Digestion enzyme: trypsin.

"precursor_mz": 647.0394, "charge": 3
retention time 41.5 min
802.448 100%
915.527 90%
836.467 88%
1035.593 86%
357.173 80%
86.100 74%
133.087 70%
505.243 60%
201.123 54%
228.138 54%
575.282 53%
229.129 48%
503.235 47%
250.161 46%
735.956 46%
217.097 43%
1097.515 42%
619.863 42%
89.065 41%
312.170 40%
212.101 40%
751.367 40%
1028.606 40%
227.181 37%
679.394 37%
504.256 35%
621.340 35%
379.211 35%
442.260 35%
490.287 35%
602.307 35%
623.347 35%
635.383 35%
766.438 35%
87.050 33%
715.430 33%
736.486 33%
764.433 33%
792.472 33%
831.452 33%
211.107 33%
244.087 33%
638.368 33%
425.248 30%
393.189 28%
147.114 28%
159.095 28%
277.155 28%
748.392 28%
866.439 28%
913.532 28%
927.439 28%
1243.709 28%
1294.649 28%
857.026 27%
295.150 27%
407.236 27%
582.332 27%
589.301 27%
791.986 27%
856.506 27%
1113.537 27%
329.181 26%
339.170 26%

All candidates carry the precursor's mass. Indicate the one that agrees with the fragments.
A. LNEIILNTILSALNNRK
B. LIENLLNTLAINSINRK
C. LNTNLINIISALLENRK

LNEIILNTILSALNNRK (A). In terms of matched b and y ions, the counts are 11 for A, 6 for B and 5 for C.

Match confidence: 99%
Identified fragments: y1 (147.114), y6 (715.430), y7 (802.448), y8 (915.527), y9 (1028.606), y11 (1243.709), y14 2+ (791.986), y15 2+ (856.506), y16 2+ (913.532), b2 (228.138), b3 (357.173), b2-NH3 (211.107), b3-H2O (339.170), b6-NH3 (679.394), b7-H2O (792.472), a3 (329.181)